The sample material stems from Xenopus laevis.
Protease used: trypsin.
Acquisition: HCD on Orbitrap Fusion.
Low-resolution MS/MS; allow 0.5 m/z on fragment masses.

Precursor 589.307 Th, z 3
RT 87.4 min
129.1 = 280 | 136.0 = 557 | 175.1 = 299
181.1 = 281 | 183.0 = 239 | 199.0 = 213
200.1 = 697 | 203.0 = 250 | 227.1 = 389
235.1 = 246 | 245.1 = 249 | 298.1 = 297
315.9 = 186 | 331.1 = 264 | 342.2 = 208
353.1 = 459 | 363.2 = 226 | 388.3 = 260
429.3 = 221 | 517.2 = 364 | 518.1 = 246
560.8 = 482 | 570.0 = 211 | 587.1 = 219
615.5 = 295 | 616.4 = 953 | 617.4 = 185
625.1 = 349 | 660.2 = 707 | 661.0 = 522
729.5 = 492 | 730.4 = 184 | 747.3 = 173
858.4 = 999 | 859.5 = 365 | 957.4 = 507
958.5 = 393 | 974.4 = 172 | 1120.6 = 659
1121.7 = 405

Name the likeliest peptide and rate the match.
{"EDAMAQYVELVEKLK": 0.99}

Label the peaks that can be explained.
129.1 is y1-H2O; 136.0 is immonium Y; 245.1 is b2; 298.1 is b3-H2O; 315.9 is b3; 388.3 is y3; 517.2 is y4; 560.8 is y9++; 616.4 is y5; 617.4 is y5 13C; 625.1 is y10++ or b11++; 660.2 is y11++; 729.5 is y6; 730.4 is y6 13C; 858.4 is y7; 859.5 is y7 13C; 957.4 is y8; 958.5 is y8 13C; 1120.6 is y9; 1121.7 is y9 13C

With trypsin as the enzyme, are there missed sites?
1 found, after K13.

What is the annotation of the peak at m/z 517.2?
What appears at m/z 517.2 is y4, namely the last 4 residues (EKLK), charge 1+.

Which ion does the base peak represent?
That peak, m/z 858.4, is y7: the last 7 residues (ELVEKLK), charge 1+.

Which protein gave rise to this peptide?
Acyl-CoA-binding domain-containing protein 5 (dbi.S, Q6GND4), residues 68 to 82.